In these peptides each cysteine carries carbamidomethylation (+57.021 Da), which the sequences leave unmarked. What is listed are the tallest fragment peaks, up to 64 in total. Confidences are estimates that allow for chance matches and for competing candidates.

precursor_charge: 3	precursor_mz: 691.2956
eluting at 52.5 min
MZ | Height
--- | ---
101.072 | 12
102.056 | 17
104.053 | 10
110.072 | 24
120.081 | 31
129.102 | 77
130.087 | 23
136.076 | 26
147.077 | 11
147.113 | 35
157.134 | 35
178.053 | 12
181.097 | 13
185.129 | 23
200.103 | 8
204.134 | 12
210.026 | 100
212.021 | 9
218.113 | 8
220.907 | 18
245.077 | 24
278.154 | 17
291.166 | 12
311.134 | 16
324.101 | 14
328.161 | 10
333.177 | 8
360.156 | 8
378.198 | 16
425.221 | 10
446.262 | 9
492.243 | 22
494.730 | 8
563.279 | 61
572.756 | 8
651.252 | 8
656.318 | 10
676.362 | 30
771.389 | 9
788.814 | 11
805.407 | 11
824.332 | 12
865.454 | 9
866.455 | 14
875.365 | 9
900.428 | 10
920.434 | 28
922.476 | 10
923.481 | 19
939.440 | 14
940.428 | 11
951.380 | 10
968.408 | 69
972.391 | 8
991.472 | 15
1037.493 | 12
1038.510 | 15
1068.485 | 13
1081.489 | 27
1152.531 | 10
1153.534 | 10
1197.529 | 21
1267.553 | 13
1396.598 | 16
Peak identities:
147.113  y1+
278.154  y2+
425.221  y3+
771.389  y6+
900.428  y7+
1037.493  y8+
1197.529  y9+
972.391  y15++
875.365  b7+
651.252  b10++
788.814  b12++
824.332  b13++
129.102  y1-H2O+
130.087  y1-NH3+
101.072  imm Q
102.056  imm E
104.053  imm M
110.072  imm H
120.081  imm F
Top candidate: KNEDQEMCHEFQAFMK
Estimated confidence: 99%
Calculated monoisotopic mass: 2070.8598 Da
Precursor error: +2.5 ppm
Explained intensity: 30%
Backbone bonds with an ion: 9 of 15
Protein: Serine protease inhibitor Kazal-type 5 (SPINK5, Q9NQ38)
Location: 23-38
Measured neutral mass: 2070.865 Da
Specificity: one end was not made by the enzyme

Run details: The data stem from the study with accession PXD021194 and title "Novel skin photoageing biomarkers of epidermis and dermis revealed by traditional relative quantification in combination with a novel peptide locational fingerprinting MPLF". The sample material stems from Homo sapiens. Experimental condition: material: skin epidermis. Digestion of the proteins employed trypsin. Instrument: Q Exactive (fragmentation by HCD).